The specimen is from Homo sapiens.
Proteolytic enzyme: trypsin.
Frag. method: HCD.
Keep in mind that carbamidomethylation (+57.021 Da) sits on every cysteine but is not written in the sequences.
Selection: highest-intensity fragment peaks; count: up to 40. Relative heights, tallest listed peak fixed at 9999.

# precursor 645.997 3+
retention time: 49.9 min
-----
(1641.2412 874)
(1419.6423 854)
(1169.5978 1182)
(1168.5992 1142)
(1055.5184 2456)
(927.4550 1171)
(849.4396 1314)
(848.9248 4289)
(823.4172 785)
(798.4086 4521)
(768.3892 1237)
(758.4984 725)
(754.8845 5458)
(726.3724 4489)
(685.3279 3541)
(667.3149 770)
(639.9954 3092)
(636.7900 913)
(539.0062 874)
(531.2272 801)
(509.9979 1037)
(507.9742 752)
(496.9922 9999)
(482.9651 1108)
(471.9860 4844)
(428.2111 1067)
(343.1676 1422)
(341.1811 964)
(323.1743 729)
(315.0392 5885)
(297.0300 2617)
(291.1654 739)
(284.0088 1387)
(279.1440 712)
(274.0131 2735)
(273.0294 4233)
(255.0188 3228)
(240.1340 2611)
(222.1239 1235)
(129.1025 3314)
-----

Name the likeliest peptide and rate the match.
[Gln->pyro-Glu]-QKTSGPSVIQEIHQESGK
Confidence: confident, 99%

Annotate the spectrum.
y3 (291.1654), y6 (685.3279), y6++ (343.1676), y7 (798.4086), y8 (927.4550), y9 (1055.5184), y10 (1168.5992), y13++ (726.3724), y14++ (754.8845), y16++ (848.9248), b2 (240.1340), b3 (341.1811), b4 (428.2111), b8 (768.3892), b15++ (823.4172), y1-H2O (129.1025), y6-H2O (667.3149), b2-H2O (222.1239), b3-H2O (323.1743), parent-H2O+++ (639.9954), y10 M+1 (1169.5978)